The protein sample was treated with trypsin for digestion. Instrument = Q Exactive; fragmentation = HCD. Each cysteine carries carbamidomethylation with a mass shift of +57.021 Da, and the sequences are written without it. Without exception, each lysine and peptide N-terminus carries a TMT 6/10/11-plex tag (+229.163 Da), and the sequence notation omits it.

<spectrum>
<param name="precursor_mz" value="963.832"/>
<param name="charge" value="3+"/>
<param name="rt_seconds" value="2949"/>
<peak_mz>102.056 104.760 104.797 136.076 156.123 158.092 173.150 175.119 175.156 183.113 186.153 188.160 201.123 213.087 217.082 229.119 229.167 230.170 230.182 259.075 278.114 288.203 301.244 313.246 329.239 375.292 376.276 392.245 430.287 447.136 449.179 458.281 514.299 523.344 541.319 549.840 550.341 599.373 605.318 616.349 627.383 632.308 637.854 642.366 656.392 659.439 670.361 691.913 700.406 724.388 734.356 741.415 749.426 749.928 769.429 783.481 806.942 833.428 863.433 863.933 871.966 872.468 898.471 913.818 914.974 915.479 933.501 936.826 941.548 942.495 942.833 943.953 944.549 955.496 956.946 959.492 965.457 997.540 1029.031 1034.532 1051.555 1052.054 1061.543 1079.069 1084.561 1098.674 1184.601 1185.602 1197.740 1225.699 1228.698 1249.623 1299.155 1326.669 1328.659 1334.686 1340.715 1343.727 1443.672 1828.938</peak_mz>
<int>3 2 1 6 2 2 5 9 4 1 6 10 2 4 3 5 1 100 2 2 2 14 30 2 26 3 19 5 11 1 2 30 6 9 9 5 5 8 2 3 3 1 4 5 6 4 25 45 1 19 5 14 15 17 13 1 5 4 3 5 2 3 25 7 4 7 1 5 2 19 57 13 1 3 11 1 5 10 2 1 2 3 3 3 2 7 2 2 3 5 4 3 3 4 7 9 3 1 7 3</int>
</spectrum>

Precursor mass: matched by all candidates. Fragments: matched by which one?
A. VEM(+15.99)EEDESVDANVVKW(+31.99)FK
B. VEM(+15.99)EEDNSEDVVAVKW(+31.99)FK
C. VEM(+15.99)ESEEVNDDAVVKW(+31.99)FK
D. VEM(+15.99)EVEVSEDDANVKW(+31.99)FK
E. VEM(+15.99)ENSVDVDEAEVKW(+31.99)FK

D fits best. The number of matched b and y ions is 11 for A, 11 for B, 11 for C, 20 for D and 11 for E.

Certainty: very likely
Ions assigned: 376.276 = y1 +K, 523.344 = y2 +F, 741.415 = y3 +W(+31.99), 1098.674 = y4 +K, 549.840 = y4++, 1197.740 = y5 +V, 599.373 = y5++, 656.392 = y6++ +N, 691.913 = y7++ +A, 749.426 = y8++ +D, 806.942 = y9++ +D, 1828.938 = y11 +SE, 914.974 = y11++, 1029.031 = y13++ +EV, 329.239 = b1 +V, 458.281 = b2 +E, 605.318 = b3 +M(+15.99), 734.356 = b4 +E, 833.428 = b5 +V, 1061.543 = b7 +EV, 724.388 = y3-NH3, 541.319 = y4-NH3++, 955.496 = y12-H2O++, 670.361 = b4-CH4SO, 769.429 = b5-CH4SO, 898.471 = b6-CH4SO, 997.540 = b7-CH4SO, 1443.672 = b11-CH4SO, 301.244 = a1, 430.287 = a2, 942.495 = p-CH4SO+++, 447.136 = internal SEDD, 102.056 = imm. E, 230.170 = cleaved tag, 550.341 = y4++ 13C, 749.928 = y8++ 13C, 915.479 = y11++ 13C, 942.833 = p-CH4SO+++ 13C